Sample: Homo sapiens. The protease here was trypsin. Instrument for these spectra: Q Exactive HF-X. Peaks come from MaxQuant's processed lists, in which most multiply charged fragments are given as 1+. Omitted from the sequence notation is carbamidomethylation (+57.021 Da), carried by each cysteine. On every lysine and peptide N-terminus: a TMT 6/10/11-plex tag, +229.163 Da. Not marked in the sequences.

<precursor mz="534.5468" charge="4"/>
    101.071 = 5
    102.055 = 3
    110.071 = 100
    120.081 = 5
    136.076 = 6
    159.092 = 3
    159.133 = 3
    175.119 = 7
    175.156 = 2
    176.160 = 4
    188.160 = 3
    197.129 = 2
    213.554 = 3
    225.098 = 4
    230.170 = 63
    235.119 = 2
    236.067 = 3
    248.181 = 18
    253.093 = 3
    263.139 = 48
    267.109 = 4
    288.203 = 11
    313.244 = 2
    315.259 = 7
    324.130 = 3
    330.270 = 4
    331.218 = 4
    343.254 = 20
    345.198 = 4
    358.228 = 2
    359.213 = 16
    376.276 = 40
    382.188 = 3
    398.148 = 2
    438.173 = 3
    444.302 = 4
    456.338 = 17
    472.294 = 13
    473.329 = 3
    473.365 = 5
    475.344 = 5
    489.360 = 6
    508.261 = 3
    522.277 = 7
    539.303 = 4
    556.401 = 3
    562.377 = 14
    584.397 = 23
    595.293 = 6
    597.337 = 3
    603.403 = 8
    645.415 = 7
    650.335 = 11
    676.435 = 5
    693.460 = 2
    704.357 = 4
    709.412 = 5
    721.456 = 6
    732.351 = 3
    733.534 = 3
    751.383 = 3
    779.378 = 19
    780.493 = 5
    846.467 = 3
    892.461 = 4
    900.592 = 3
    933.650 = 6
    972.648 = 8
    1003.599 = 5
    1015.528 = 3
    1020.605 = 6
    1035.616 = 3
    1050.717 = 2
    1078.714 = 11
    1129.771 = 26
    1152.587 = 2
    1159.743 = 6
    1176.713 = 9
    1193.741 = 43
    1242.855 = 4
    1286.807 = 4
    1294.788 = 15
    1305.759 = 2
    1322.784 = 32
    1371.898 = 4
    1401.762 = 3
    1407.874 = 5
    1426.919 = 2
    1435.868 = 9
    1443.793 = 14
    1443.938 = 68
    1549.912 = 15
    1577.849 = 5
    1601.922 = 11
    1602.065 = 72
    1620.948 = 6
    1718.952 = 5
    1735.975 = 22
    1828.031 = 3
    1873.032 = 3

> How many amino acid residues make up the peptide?
Its length is 14 residues.

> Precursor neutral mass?
A neutral mass of 2134.158 Da follows from (m/z − 1.00728) × 4.

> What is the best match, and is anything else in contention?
{"ILQHKDELNADHPF": "very strong, 99%"}

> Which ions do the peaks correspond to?
263.139 y2+; 343.254 b1+; 456.338 b2+; 584.397 b3+; 721.456 b4+; 1078.714 b5+; 1193.741 b6+; 1322.784 b7+; 1435.868 b8+; 1549.912 b9+; 1620.948 b10+; 1735.975 b11+; 1873.032 b12+; 382.188 y3-H2O+; 1176.713 b6-NH3+; 1305.759 b7-NH3+; 1718.952 b11-NH3+; 315.259 a1+; 556.401 a3+; 693.460 a4+; 1050.717 a5+; 1294.788 a7+; 1407.874 a8+; 324.130 int. ADH; 438.173 int. NADH; 101.071 immonium Q; 102.055 immonium E; 110.071 immonium H; 120.081 immonium F; 230.170 cleaved tag

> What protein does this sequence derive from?
Serpin B5 (SERPINB5, P36952), residues 341 to 354.

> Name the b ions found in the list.
b1, b2, b3, b4, b5, b6, b7, b8, b9, b10, b11 and b12.